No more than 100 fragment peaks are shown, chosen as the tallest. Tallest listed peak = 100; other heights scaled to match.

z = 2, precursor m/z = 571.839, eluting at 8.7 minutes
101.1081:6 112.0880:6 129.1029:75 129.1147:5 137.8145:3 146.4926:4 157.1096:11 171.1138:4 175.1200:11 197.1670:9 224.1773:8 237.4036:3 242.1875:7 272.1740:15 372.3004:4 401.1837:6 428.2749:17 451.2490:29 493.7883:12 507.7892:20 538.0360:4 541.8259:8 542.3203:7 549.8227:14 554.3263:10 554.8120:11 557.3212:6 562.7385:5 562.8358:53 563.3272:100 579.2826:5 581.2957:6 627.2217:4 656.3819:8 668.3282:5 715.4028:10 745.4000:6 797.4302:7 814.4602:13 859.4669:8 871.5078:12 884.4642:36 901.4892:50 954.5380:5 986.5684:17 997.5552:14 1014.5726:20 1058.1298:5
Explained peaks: [(175.1200, "y(1)"), (272.1740, "y(2)"), (428.2749, "y(3)"), (557.3212, "y(4)"), (656.3819, "y(5)"), (814.4602, "y(7)"), (901.4892, "y(8)"), (451.2490, "y(8)(2+)"), (1014.5726, "y(9)"), (507.7892, "y(9)(2+)"), (242.1875, "b(2)"), (715.4028, "b(7)"), (871.5078, "b(8)"), (157.1096, "y(1)-H2O"), (797.4302, "y(7)-NH3"), (884.4642, "y(8)-NH3"), (997.5552, "y(9)-NH3"), (224.1773, "b(2)-H2O"), (101.1081, "a(1)"), (562.8358, "parent-H2O(2+)"), (563.3272, "parent-NH3(2+)"), (112.0880, "Imm-R-NH3"), (129.1147, "Imm-R")]
What it could be:
  KLSGTVERPR, probability 0.99
Mods: none
Elemental formula: C48H87N17O15
Calculated monoisotopic mass: 1141.6568 Da
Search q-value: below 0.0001
Protein: Large ribosomal subunit protein uL18 (rplR, A0A4P6HMH8)
Location: 19-28
Observed mass: 1141.663 Da

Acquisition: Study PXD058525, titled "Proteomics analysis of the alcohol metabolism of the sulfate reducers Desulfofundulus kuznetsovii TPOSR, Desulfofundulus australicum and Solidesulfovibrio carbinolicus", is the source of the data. Recorded for this sample: material: cells; genotype: wild type; treatment: electron donor: methanol; dose: 20 mM; medium: sulfate basal medium with cobalt and vitamin B12; time: mid-exponential phase. The digesting enzyme was trypsin. The instrument was Orbitrap Exploris 480, and the fragmentation method was HCD.